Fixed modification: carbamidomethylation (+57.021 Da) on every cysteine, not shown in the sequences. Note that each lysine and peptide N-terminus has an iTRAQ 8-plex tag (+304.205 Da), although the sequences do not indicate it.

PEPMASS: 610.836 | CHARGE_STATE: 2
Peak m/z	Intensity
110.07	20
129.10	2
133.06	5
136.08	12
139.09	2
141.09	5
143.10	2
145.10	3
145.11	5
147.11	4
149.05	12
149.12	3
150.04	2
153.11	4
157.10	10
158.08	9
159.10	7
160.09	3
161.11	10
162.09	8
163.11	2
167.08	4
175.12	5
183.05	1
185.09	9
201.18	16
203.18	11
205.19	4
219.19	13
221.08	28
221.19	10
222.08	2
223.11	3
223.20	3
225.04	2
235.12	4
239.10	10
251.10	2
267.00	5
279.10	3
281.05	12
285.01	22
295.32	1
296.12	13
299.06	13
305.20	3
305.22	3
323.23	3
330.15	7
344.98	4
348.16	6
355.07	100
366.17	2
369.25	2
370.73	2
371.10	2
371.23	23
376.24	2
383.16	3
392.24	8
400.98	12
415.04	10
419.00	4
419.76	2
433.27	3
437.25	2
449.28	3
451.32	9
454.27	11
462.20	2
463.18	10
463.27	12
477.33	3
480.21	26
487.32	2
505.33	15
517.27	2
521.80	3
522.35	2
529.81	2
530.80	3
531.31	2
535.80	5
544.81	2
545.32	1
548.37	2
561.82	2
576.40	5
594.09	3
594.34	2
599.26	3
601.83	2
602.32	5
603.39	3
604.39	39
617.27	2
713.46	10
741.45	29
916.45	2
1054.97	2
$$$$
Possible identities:
  SIVHPSYN (prob. 0.99)
Modified residues: only the fixed ones | Elemental formula: C48[13C]7H85N14[15N]O16 | Monoisotopic mass: 1219.6504 Da | Explained intensity: 38% | Backbone bonds with an ion: 7 of 7 | Order not shown by the fragments: none
Matched peaks: 604.39 = b3+, 741.45 = b4+, 480.21 = y4+, 371.23 = b4++, 110.07 = immonium H, 505.33 = b2+, 296.12 = y2+, 136.08 = immonium Y, 463.27 = b6++, 454.27 = b6-H2O++, 713.46 = a4+, 463.18 = y4-NH3+, 392.24 = b1+, 330.15 = internal PSY-H2O, 348.16 = internal PSY, 602.32 = precursor-NH3++, 576.40 = a3+, 535.80 = b7-H2O++, 133.06 = y1+, 477.33 = a2+, 599.26 = y5-H2O+, 383.16 = y3+, 305.22 = cleaved tag, 279.10 = y2-NH3+, 601.83 = precursor-H2O++, 462.20 = y4-H2O+, 487.32 = b2-H2O+, 617.27 = y5+, 419.76 = b5++, 544.81 = b7++

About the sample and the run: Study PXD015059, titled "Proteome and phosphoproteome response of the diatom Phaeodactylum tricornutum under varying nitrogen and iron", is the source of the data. Derived from Phaeodactylum tricornutum. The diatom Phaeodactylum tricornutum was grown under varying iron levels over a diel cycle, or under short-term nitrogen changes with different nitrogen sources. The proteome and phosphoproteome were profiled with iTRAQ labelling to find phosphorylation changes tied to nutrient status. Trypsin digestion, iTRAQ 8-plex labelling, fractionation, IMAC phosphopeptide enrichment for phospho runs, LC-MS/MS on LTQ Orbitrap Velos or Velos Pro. Sample details: material: cells; fraction: fraction 2. Instrument used: LTQ Orbitrap Velos.